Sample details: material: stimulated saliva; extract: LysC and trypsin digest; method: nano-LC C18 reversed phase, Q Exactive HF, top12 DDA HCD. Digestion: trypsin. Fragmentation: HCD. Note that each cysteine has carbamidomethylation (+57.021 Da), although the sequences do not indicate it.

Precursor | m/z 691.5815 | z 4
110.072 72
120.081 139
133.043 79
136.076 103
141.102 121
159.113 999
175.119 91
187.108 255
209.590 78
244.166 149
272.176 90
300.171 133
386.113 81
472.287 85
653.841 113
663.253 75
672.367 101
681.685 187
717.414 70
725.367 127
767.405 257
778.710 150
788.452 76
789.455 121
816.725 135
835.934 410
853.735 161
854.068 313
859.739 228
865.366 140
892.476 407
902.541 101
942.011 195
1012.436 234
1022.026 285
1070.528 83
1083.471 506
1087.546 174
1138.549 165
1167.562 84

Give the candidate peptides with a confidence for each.
1) SVENCMCVLHNLSYRLDAEVPTR, probability 99%

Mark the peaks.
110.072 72 Imm-H
120.081 139 ?
133.043 79 Imm-C(cam)
136.076 103 Imm-Y
141.102 121 ?
159.113 999 a2+
175.119 91 y1+
187.108 255 b2+
209.590 78 ?
244.166 149 ?
272.176 90 ?
300.171 133 ?
386.113 81 ?
472.287 85 y4+
653.841 113 y11++
663.253 75 ?
672.367 101 y6+
681.685 187 y17+++
717.414 70 ?
725.367 127 y18+++
767.405 257 y13++
778.710 150 y19+++
788.452 76 ?
789.455 121 ?
816.725 135 y20+++
835.934 410 y14++
853.735 161 ?
854.068 313 ?
859.739 228 y21+++
865.366 140 ?
892.476 407 y15++
902.541 101 ?
942.011 195 y16++
1012.436 234 ?
1022.026 285 y17++
1070.528 83 ?
1083.471 506 ?
1087.546 174 y18++
1138.549 165 ?
1167.562 84 y19++

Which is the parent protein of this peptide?
Plakophilin-1 (PKP1, Q13835), residues 471 to 493.

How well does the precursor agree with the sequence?
Using the theoretical m/z of 691.5807, one obtains an error of +1.1 ppm.

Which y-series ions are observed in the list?
y1, y4, y6, y11, y13, y14, y15, y16, y17, y18, y19, y20 and y21.